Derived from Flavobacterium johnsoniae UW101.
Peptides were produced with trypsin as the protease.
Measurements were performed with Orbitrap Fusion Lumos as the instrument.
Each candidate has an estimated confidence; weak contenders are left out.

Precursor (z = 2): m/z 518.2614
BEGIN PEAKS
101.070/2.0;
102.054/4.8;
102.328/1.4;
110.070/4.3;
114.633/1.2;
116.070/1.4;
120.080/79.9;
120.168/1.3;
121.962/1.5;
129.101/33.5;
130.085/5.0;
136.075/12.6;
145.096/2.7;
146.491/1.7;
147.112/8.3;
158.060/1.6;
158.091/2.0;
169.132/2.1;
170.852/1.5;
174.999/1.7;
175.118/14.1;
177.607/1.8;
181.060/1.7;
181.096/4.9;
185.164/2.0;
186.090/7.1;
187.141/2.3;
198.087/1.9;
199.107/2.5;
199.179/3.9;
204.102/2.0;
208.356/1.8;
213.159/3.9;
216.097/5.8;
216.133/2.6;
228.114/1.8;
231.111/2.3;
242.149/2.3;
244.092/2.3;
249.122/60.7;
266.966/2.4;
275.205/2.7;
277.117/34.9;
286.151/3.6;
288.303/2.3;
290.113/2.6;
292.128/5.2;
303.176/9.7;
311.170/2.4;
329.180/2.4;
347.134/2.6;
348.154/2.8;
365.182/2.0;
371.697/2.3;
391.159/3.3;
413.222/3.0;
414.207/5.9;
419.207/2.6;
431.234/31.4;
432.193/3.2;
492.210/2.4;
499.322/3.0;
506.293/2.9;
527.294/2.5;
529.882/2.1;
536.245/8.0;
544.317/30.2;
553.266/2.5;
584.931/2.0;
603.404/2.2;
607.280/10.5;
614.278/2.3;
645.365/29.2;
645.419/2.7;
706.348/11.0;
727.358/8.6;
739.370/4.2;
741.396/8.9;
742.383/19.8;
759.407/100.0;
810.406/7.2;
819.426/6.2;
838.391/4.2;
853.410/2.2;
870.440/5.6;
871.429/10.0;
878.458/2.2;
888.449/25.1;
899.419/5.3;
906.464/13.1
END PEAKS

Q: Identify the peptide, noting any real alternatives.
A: FENTIQQR (99%)

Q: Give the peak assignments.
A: 175.12: y1; 303.18: y2; 431.23: y3; 544.32: y4; 645.37: y5; 759.41: y6; 888.45: y7; 277.12: b2; 391.16: b3; 492.21: b4; 158.09: y1-NH3; 286.15: y2-NH3; 413.22: y3-H2O; 414.21: y3-NH3; 527.29: y4-NH3; 741.40: y6-H2O; 742.38: y6-NH3; 371.70: y6-NH3^2; 870.44: y7-H2O; 871.43: y7-NH3; 249.12: a2; 198.09: int(NT-H2O); 216.10: int(NT); 242.15: int(IQ); 244.09: int(EN); 311.17: int(NTI-H2O); 329.18: int(NTI); 101.07: Imm-Q; 102.05: Imm-E; 120.08: Imm-F

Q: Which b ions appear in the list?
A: b2, b3 and b4.

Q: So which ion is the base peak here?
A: Assignment for m/z 759.407: y6, i.e. the last 6 residues (NTIQQR), charge 1+.

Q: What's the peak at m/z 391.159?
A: m/z 391.159 is due to b3, that is, the first 3 residues (FEN), charge 1+.

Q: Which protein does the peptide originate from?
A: DUF4846 domain-containing protein (Fjoh_2887, A5FFW0), residues 33 to 40.